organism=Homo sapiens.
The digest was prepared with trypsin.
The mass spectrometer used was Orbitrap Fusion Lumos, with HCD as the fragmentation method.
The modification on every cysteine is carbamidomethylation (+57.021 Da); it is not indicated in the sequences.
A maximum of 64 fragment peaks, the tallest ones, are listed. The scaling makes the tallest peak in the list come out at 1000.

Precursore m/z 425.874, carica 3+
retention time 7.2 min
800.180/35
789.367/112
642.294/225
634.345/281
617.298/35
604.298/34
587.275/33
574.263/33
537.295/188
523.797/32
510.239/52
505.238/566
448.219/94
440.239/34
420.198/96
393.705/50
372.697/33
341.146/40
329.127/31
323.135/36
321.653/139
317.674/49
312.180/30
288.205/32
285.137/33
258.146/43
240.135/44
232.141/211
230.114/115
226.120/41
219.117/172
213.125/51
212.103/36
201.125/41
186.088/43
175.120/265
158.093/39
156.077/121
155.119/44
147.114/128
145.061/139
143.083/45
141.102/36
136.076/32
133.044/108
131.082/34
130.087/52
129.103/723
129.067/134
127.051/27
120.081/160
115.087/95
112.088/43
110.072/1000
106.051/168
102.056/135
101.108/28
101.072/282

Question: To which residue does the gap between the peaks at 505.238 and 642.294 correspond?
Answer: The separation is 137.056, consistent with histidine (H) at residue mass 137.059.

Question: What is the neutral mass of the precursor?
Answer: 1274.600 Da. Working: subtract the proton mass 1.00728 from the m/z, then multiply by 3.

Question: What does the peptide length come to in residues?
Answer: Number of residues: 11.

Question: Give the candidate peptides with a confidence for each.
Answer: KETQFHGSEGR
Assignment confidence: very high
Alternatives: n/a

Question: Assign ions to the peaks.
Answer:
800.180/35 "?"
789.367/112 "y7"
642.294/225 "y6"
634.345/281 "?"
617.298/35 "b5-17"
604.298/34 "?"
587.275/33 "?"
574.263/33 "y10^2"
537.295/188 "?"
523.797/32 "?"
510.239/52 "?"
505.238/566 "y5"
448.219/94 "y4"
440.239/34 "?"
420.198/96 "precursor-17^3"
393.705/50 "?"
372.697/33 "?"
341.146/40 "?"
329.127/31 "?"
323.135/36 "?"
321.653/139 "y6^2"
317.674/49 "?"
312.180/30 "?"
288.205/32 "?"
285.137/33 "int FH"
258.146/43 "b2"
240.135/44 "b2-18"
232.141/211 "y2"
230.114/115 "int TQ"
226.120/41 "?"
219.117/172 "?"
213.125/51 "?"
212.103/36 "int TQ-18"
201.125/41 "?"
186.088/43 "?"
175.120/265 "y1"
158.093/39 "y1-17"
156.077/121 "?"
155.119/44 "?"
147.114/128 "?"
145.061/139 "int GS"
143.083/45 "?"
141.102/36 "?"
136.076/32 "?"
133.044/108 "?"
131.082/34 "?"
130.087/52 "?"
129.103/723 "?"
129.067/134 "?"
127.051/27 "int GS-18"
120.081/160 "imm. F"
115.087/95 "?"
112.088/43 "imm. R-17"
110.072/1000 "imm. H"
106.051/168 "?"
102.056/135 "imm. E"
101.108/28 "a1"
101.072/282 "imm. Q"

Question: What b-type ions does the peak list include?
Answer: b2.

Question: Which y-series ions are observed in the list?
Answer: y1, y2, y4, y5, y6, y7 and y10.

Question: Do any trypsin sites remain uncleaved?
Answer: After K1; 1 in total.

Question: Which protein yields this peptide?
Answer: Elongator complex protein 1 (ELP1, O95163), residues 166 to 176.